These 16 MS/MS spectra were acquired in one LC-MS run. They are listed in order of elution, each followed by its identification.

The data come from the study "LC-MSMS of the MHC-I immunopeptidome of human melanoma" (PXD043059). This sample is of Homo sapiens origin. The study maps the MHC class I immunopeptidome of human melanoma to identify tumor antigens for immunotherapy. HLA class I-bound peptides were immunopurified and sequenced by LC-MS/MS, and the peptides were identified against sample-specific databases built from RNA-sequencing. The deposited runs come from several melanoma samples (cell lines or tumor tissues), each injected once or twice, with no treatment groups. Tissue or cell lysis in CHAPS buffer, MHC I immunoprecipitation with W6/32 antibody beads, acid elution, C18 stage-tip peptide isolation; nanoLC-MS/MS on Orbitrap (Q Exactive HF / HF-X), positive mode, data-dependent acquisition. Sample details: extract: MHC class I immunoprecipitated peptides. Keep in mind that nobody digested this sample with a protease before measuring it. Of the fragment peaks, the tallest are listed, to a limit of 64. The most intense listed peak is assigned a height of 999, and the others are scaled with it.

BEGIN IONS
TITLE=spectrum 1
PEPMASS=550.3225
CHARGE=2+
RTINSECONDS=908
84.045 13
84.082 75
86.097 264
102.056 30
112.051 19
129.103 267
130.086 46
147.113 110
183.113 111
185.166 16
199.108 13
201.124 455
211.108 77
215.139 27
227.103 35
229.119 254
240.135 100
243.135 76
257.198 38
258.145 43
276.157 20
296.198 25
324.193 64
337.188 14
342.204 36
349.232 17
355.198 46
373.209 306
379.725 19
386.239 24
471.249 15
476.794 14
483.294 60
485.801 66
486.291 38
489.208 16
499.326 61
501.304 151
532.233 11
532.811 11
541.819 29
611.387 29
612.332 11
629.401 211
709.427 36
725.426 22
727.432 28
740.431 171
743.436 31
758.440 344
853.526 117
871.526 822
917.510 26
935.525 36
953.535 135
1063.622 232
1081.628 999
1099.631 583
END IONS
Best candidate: EVIEKKPEK (confident, 99%)
PTMs: none
Precursor mass error: +1.8 ppm
Order taken from the database: none
Peak annotations: 84.045 Imm-E-H2O | 84.082 Imm-K-NH3 | 86.097 Imm-L/I | 102.056 a1 | 129.103 y1-H2O | 130.086 y1-NH3 | 147.113 y1 | 199.108 int PE-CO | 201.124 a2 | 211.108 b2-H2O | 215.139 int IE-CO | 227.103 int PE | 229.119 b2 | 243.135 int IE | 257.198 int KK | 258.145 y2-H2O | 276.157 y2 | 324.193 b3-H2O | 342.204 b3 | 355.198 y3-H2O | 373.209 y3 | 379.725 y6^2 | 386.239 int EKK | 471.249 b4 | 476.794 y8-H2O^2 | 483.294 y4-H2O | 485.801 y8^2 | 499.326 int IEKK | 501.304 y4 | 611.387 y5-H2O | 629.401 y5 | 709.427 b6-H2O | 727.432 b6 | 740.431 y6-H2O | 758.440 y6 | 871.526 y7 | 935.525 b8-H2O | 953.535 b8

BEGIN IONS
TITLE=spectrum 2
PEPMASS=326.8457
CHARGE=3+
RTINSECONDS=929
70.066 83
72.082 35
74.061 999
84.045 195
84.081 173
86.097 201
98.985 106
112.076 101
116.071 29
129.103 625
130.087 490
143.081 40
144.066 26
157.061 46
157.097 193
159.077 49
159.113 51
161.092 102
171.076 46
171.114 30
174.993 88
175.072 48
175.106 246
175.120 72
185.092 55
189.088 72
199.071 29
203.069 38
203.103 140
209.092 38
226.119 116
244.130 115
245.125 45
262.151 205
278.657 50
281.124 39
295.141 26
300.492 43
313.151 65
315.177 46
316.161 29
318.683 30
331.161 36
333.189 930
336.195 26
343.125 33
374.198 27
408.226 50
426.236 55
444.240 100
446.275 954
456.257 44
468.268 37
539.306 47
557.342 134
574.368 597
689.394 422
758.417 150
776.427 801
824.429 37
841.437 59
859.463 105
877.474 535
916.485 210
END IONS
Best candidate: TTSDKLASR (confident, 99%)
PTMs: none
Precursor mass error: +1.1 ppm
Order taken from the database: none
Peak annotations: 74.061 a1 | 84.081 Imm-K-NH3 | 86.097 Imm-L/I | 159.077 int AS | 161.092 int TS-CO | 171.076 int TS-H2O | 175.072 int SD-CO | 175.106 a2 | 175.120 y1 | 185.092 b2-H2O | 189.088 int TS | 203.069 int SD | 203.103 b2 | 244.130 int DK | 245.125 y2-NH3 | 262.151 y2 | 313.151 int SDK-H2O | 315.177 y3-H2O | 316.161 y3-NH3 | 331.161 int SDK | 333.189 y3 | 336.195 y6-H2O^2 | 446.275 y4 | 557.342 y5-NH3 | 574.368 y5 | 689.394 y6 | 758.417 y7-H2O | 776.427 y7 | 859.463 y8-H2O | 877.474 y8

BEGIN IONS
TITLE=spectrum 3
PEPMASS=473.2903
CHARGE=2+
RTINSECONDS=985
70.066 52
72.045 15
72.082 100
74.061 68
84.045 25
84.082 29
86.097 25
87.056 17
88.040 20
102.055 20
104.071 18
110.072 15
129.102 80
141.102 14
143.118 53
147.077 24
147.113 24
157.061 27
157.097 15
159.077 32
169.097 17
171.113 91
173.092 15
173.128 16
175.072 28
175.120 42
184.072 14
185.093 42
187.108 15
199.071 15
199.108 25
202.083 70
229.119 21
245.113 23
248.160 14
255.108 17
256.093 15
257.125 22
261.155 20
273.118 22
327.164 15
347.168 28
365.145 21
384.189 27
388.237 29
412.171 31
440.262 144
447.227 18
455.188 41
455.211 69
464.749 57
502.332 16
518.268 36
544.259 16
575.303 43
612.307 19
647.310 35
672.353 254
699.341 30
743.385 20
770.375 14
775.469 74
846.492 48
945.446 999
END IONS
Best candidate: VASSVVKQK (fairly confident, 90%)
PTMs: none
Precursor mass error: +0.6 ppm
Order taken from the database: V1-A2, S3-V5, V6-Q8
Peak annotations: 72.082 Imm-V | 84.045 Imm-Q-NH3 | 84.082 Imm-K-NH3 | 129.102 y1-H2O | 143.118 a2 | 147.113 y1 | 171.113 b2 | 327.164 b4-H2O | 388.237 y7^2 | 502.332 y4 | 775.469 y7

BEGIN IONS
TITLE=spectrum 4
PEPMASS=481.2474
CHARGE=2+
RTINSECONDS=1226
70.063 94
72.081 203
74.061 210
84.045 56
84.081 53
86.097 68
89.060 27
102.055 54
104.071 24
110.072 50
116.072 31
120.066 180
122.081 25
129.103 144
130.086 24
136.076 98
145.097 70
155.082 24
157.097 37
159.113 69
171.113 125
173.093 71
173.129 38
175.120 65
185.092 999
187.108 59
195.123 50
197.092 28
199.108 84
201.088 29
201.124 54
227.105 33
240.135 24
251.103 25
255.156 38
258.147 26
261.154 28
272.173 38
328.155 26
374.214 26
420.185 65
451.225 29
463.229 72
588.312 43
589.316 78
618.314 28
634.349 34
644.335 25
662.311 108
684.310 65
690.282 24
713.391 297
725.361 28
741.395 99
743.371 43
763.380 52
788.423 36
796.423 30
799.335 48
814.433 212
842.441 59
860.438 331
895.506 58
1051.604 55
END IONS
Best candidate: TPEEKSAVT (confident, 98%)
PTMs: none
Precursor mass error: +4.0 ppm
Order taken from the database: E4-A7
Peak annotations: 70.063 Imm-P | 72.081 Imm-V | 74.061 a1 | 84.045 Imm-E-H2O | 84.081 Imm-K-NH3 | 102.055 y1-H2O | 120.066 y1 | 171.113 a2 | 199.108 b2 | 201.124 y2-H2O | 240.135 int SAV-H2O | 258.147 int SAV | 328.155 b3 | 634.349 y6 | 725.361 b7-H2O | 743.371 b7 | 763.380 y7 | 814.433 a8 | 842.441 b8 | 860.438 y8

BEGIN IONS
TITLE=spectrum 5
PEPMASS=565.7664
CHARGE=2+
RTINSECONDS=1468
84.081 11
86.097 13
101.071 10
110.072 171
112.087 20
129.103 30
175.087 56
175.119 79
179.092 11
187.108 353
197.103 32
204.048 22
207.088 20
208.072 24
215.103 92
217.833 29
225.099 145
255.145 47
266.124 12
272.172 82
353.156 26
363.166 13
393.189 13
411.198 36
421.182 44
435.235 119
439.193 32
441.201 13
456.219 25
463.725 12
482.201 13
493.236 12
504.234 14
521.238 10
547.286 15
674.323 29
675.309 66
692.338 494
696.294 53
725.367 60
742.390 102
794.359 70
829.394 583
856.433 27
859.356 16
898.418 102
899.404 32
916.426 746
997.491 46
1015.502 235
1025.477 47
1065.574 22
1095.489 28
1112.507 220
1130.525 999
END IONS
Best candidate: DVSHQEYPR (confident, 99%)
PTMs: none
Precursor mass error: +2.7 ppm
Order taken from the database: Q5-E6
Peak annotations: 101.071 Imm-Q | 110.072 Imm-H | 112.087 Imm-R-NH3 | 175.119 y1 | 187.108 a2 | 197.103 int SH-CO | 207.088 int SH-H2O | 215.103 b2 | 225.099 int SH | 255.145 y2-NH3 | 266.124 int HQ | 272.172 y2 | 353.156 int SHQ | 411.198 a4 | 421.182 b4-H2O | 435.235 y3 | 439.193 b4 | 482.201 int SHQE | 674.323 y5-H2O | 675.309 y5-NH3 | 692.338 y5 | 696.294 b6 | 829.394 y6 | 859.356 b7 | 898.418 y7-H2O | 899.404 y7-NH3 | 916.426 y7 | 997.491 y8-H2O | 1015.502 y8 | 1130.525 precursor

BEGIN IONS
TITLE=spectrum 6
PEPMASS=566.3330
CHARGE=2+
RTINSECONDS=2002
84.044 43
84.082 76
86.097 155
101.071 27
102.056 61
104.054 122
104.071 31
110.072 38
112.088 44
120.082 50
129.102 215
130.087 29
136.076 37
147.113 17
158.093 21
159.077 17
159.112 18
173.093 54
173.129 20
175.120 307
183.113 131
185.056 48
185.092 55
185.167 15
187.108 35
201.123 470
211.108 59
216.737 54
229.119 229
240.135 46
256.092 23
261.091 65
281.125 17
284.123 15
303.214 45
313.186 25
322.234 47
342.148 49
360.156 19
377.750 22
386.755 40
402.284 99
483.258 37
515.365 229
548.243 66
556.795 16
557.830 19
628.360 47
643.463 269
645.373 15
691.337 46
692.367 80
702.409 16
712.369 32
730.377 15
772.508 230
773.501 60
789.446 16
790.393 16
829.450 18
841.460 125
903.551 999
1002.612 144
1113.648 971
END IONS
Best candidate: EVMEKLVKR (confident, 99%)
PTMs: none
Precursor mass error: +2.9 ppm
Order taken from the database: none
Peak annotations: 84.044 Imm-E-H2O | 84.082 Imm-K-NH3 | 86.097 Imm-L/I | 102.056 a1 | 104.054 Imm-M | 112.088 Imm-R-NH3 | 158.093 y1-NH3 | 175.120 y1 | 201.123 a2 | 211.108 b2-H2O | 229.119 b2 | 261.091 int ME | 303.214 y2 | 322.234 y5^2 | 342.148 b3-H2O | 360.156 b3 | 377.750 y6-H2O^2 | 386.755 y6^2 | 402.284 y3 | 515.365 y4 | 643.463 y5 | 712.369 b6-H2O | 730.377 b6 | 772.508 y6 | 829.450 b7 | 903.551 y7 | 1002.612 y8

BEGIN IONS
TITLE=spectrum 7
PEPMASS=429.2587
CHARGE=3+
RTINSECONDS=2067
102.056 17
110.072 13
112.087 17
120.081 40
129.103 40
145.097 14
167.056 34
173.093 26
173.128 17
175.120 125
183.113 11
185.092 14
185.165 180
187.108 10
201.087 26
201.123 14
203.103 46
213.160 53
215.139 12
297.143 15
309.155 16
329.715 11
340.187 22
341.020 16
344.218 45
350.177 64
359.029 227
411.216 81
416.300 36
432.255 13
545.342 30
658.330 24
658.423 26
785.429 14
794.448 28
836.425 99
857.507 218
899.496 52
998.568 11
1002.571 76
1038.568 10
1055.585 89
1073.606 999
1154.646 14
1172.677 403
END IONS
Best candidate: IVATVDRDLKR (confident, 99%)
PTMs: none
Precursor mass error: +2.2 ppm
Order taken from the database: T4-D6, R7-D8, L9-K10
Peak annotations: 112.087 Imm-R-NH3 | 145.097 int AT-CO | 173.093 int AT | 173.128 int TV-CO | 175.120 y1 | 183.113 int TV-H2O | 185.165 a2 | 201.123 int TV | 213.160 b2 | 344.218 y5^2 | 416.300 y3 | 785.429 y6-NH3 | 1002.571 y8 | 1073.606 y9 | 1172.677 y10

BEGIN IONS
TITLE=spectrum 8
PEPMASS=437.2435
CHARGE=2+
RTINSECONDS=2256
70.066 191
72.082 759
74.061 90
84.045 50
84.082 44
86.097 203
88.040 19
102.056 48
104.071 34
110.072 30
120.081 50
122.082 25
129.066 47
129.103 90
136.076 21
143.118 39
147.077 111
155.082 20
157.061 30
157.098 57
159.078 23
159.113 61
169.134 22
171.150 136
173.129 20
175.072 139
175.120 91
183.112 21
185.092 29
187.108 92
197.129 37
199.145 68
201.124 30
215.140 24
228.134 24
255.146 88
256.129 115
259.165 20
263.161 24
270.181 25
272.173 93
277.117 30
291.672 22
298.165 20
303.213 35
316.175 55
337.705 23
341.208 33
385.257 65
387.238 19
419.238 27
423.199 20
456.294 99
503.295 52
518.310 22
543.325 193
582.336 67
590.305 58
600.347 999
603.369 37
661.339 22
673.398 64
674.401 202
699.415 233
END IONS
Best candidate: SSVGSALPR (confident, 99%)
PTMs: none
Precursor mass error: +1.0 ppm
Order taken from the database: none
Peak annotations: 70.066 Imm-P | 72.082 Imm-V | 86.097 Imm-L/I | 129.103 int VG-CO | 147.077 a2 | 157.061 b2-H2O | 157.098 int VG | 159.078 int SA | 159.113 int SV-CO | 175.072 b2 | 175.120 y1 | 187.108 int SV | 255.146 y2-NH3 | 256.129 b3-H2O | 263.161 y5-H2O^2 | 272.173 y2 | 291.672 y6-H2O^2 | 341.208 y7-H2O^2 | 385.257 y3 | 456.294 y4 | 543.325 y5 | 582.336 y6-H2O | 600.347 y6 | 699.415 y7

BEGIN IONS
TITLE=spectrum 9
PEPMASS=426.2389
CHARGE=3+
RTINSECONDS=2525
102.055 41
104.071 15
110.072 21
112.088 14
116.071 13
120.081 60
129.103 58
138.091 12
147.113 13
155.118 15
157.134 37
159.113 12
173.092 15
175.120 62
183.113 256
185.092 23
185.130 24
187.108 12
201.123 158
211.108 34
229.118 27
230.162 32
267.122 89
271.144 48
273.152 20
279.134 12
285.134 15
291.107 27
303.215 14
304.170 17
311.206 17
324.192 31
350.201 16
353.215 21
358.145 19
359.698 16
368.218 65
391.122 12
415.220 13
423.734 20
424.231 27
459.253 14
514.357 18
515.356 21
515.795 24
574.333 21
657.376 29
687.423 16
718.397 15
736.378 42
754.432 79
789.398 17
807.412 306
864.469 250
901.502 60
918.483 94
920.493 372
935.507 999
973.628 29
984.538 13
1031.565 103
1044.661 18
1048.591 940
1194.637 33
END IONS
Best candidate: EVLAEFERRK (confident, 99%)
PTMs: none
Precursor mass error: +1.0 ppm
Order taken from the database: F6-E7
Peak annotations: 102.055 a1 | 112.088 Imm-R-NH3 | 120.081 Imm-F | 129.103 y1-H2O | 147.113 y1 | 157.134 int LA-CO | 185.130 int LA | 201.123 a2 | 211.108 b2-H2O | 229.118 b2 | 230.162 y3^2 | 303.215 y2 | 324.192 b3-H2O | 350.201 y8^3 | 368.218 y5^2 | 423.734 y6-H2O^2 | 459.253 y7-H2O^2 | 515.795 y8-H2O^2 | 574.333 y9^2 | 718.397 y5-NH3 | 864.469 y6 | 918.483 y7-NH3 | 935.507 y7 | 1031.565 y8-NH3 | 1048.591 y8

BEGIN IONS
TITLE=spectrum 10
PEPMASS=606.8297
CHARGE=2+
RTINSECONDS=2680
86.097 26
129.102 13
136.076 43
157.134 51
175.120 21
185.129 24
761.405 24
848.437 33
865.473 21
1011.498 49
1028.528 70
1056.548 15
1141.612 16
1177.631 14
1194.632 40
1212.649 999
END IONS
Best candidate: AIYSGYIRNR (fairly confident, 90%)
PTMs: none
Precursor mass error: +3.1 ppm
Order taken from the database: S4-N9
Peak annotations: 86.097 Imm-L/I | 136.076 Imm-Y | 157.134 a2 | 175.120 y1 | 185.129 b2 | 761.405 y6-NH3 | 848.437 y7-NH3 | 865.473 y7 | 1011.498 y8-NH3 | 1028.528 y8 | 1141.612 y9 | 1212.649 precursor

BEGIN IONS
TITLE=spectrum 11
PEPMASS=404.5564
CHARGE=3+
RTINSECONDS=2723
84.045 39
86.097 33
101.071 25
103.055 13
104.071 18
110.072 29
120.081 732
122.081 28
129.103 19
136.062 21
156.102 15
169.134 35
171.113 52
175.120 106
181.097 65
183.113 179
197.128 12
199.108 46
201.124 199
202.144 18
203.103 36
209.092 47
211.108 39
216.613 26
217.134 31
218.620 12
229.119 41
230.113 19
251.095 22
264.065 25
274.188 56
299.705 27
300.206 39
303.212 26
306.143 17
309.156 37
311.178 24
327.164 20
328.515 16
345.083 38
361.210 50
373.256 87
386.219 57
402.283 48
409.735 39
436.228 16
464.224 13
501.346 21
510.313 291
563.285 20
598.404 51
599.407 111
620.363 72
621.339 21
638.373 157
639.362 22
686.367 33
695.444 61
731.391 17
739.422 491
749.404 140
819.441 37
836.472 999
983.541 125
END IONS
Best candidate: EVFPTQHVVR (confident, 99%)
PTMs: none
Precursor mass error: +1.2 ppm
Order taken from the database: E1-V2
Peak annotations: 84.045 Imm-E-H2O | 101.071 Imm-Q | 110.072 Imm-H | 120.081 Imm-F | 171.113 int PT-CO | 175.120 y1 | 181.097 int PT-H2O | 199.108 int PT | 201.124 a2 | 211.108 b2-H2O | 229.119 b2 | 230.113 int TQ | 274.188 y2 | 309.156 int PTQ-H2O | 311.178 y5-NH3^2 | 327.164 int PTQ | 361.210 y6-H2O^2 | 373.256 y3 | 409.735 y7-H2O^2 | 464.224 int PTQH | 510.313 y4 | 638.373 y5 | 739.422 y6 | 819.441 y7-NH3 | 836.472 y7 | 983.541 y8

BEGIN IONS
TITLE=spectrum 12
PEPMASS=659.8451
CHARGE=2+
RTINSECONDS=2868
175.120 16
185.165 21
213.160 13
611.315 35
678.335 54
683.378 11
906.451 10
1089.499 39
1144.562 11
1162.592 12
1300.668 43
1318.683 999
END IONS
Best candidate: IVAELDREMSR (fairly confident, 90%)
PTMs: none
Precursor mass error: +3.5 ppm
Order taken from the database: I1-V2, A3-E4, L5-D6, R7-S10
Peak annotations: 175.120 y1 | 185.165 a2 | 213.160 b2 | 678.335 y5 | 906.451 y7 | 1089.499 y9-NH3 | 1144.562 b10 | 1318.683 precursor

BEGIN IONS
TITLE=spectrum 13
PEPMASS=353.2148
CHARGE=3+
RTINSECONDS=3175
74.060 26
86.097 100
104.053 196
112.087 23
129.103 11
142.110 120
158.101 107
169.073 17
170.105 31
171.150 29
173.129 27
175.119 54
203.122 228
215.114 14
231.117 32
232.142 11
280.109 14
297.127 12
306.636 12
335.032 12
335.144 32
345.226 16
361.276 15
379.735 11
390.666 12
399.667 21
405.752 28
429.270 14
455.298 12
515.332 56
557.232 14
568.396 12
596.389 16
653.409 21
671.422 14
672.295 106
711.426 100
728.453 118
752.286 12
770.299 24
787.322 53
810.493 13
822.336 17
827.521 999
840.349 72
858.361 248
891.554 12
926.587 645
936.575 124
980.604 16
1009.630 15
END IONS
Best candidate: MVVGRGLLGR (confident, 99%)
PTMs: none
Precursor mass error: -0.0 ppm
Order taken from the database: G4-R5, G6-L7
Peak annotations: 86.097 Imm-L/I | 104.053 Imm-M | 112.087 Imm-R-NH3 | 175.119 y1 | 203.122 a2 | 215.114 y2-NH3 | 231.117 b2 | 232.142 y2 | 345.226 y3 | 405.752 y8-NH3^2 | 515.332 y5 | 711.426 y7-NH3 | 728.453 y7 | 810.493 y8-NH3 | 827.521 y8 | 926.587 y9

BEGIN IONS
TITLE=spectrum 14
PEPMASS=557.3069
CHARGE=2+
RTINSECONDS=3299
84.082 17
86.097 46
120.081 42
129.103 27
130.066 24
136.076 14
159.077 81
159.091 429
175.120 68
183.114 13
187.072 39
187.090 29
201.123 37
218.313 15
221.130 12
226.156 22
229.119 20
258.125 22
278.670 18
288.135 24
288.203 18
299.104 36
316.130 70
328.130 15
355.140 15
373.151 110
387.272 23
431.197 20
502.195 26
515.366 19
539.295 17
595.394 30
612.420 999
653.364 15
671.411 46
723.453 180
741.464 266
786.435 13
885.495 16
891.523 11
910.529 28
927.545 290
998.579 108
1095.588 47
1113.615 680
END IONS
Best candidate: DAWEPKVLR (confident, 99%)
PTMs: none
Precursor mass error: +1.3 ppm
Order taken from the database: none
Peak annotations: 84.082 Imm-K-NH3 | 86.097 Imm-L/I | 159.077 a2 | 159.091 Imm-W | 175.120 y1 | 187.072 b2 | 226.156 int PK | 258.125 int AW | 288.135 int WE-CO | 288.203 y2 | 316.130 int WE | 355.140 b3-H2O | 373.151 b3 | 387.272 y3 | 502.195 b4 | 515.366 y4 | 595.394 y5-NH3 | 612.420 y5 | 723.453 y6-H2O | 741.464 y6 | 927.545 y7 | 998.579 y8 | 1113.615 precursor

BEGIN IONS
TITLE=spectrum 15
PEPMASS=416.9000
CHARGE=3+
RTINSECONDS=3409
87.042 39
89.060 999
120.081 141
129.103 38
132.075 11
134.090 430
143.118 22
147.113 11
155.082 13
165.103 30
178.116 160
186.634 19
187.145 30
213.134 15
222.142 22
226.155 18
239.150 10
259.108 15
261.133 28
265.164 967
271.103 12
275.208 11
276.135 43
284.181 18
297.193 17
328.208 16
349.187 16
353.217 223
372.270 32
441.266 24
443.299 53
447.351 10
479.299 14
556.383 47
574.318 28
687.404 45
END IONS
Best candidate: EAFTILSDPKK (fairly confident, 90%)
PTMs: none
Precursor mass error: +1.6 ppm
Order taken from the database: E1-I5, S7-D8
Peak annotations: 120.081 Imm-F | 129.103 y1-H2O | 147.113 y1 | 186.634 y3^2 | 275.208 y2 | 574.318 y5 | 687.404 y6

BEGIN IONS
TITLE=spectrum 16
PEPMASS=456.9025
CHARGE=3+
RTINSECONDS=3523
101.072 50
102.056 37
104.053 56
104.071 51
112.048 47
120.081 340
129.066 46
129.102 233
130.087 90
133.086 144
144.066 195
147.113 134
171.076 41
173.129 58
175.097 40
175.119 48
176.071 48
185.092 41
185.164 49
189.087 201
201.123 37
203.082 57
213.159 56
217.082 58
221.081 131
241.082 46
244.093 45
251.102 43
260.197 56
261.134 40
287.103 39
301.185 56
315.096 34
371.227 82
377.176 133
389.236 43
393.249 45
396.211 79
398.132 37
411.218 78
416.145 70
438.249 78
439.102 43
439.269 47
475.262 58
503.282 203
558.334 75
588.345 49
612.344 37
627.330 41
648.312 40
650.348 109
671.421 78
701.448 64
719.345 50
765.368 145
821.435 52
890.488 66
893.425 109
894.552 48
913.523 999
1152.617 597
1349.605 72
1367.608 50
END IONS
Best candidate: DTFRAGAFDQLK (confident, 99%)
PTMs: none
Precursor mass error: +1.7 ppm
Order taken from the database: F3-G6, D9-Q10
Peak annotations: 101.072 Imm-Q | 120.081 Imm-F | 129.102 y1-H2O | 130.087 y1-NH3 | 147.113 y1 | 189.087 a2 | 217.082 b2 | 260.197 y2 | 371.227 y3-NH3 | 503.282 y4 | 627.330 y11^2 | 648.312 b6 | 650.348 y5 | 719.345 b7 | 1152.617 y10